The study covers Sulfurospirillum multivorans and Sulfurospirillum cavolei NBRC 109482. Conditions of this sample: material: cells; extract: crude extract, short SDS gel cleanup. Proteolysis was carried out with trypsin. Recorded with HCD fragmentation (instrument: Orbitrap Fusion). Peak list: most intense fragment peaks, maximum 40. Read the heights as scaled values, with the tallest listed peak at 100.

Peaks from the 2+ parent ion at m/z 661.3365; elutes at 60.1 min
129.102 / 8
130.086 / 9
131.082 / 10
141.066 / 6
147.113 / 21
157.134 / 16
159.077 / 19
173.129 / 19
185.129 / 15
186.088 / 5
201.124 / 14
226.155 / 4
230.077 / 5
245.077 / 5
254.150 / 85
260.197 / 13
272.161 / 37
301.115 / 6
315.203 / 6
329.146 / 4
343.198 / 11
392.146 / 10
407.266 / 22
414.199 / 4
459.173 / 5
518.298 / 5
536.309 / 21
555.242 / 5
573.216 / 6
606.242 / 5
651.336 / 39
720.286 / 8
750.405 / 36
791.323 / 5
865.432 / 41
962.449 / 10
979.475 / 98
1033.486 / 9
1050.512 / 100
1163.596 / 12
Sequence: ASLANDVDEFIK, probability 99%
Mass error: +1.7 ppm | Matched intensity: 96% | Backbone bonds with an ion: 10 of 11 | From protein: NosL family protein (SMUL_3232, A0AA86ARI7) | Location: 130-141 | Taxon: Sulfurospirillum multivorans | Precursor neutral mass: 1320.658 Da
Peaks accounted for:
y1-H2O 129.102
y1-NH3 130.086
a2 131.082
b2-H2O 141.066
y1 147.113
int(LA-CO) 157.134
b2 159.077
int(SL-CO) 173.129
int(LA) 185.129
int(AN) 186.088
int(SL) 201.124
int(ND) 230.077
int(DE) 245.077
b3-H2O 254.150
y2 260.197
b3 272.161
int(AND) 301.115
a4 315.203
int(NDV) 329.146
b4 343.198
int(DEF) 392.146
y3 407.266
int(LAND) 414.199
int(DVDE) 459.173
y4-H2O 518.298
y4 536.309
b6-NH3 555.242
y5 651.336
y6 750.405
y7 865.432
y8-NH3 962.449
y8 979.475
y9-NH3 1033.486
y9 1050.512
y10 1163.596